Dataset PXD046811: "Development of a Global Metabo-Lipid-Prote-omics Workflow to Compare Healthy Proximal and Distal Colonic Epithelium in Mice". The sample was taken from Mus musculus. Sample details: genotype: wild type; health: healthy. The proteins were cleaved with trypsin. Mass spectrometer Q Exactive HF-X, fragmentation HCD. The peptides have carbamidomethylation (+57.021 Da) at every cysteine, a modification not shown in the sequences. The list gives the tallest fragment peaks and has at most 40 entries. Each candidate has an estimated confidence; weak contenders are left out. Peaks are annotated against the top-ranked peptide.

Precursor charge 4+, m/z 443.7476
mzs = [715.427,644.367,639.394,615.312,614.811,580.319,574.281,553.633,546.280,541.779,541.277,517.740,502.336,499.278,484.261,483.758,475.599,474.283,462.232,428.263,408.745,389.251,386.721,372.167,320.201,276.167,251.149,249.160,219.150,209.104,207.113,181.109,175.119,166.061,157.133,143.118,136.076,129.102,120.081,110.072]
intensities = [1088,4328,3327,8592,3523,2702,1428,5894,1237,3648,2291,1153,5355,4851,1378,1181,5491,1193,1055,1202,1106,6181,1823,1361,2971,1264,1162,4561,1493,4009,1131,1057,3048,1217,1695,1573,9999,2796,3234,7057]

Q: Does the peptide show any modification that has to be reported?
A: None to report.

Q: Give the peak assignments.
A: 175.12 -> y1 +R, 276.17 -> y2 +T, 389.25 -> y3 +L, 502.34 -> y4 +I, 639.39 -> y5 +H, 320.20 -> y5++, 580.32 -> y9++, 644.37 -> y10++ +K, 475.60 -> y11+++ +H, 499.28 -> y12+++ +A, 553.63 -> y13+++ +Y, 249.16 -> a2, 181.11 -> int. AH-CO, 209.10 -> int. AH, 251.15 -> int. HI, 372.17 -> int. YAH, 110.07 -> imm. H, 120.08 -> imm. F, 136.08 -> imm. Y

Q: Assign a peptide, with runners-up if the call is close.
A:
  LYAHKLEFMHILTR | firm, 99%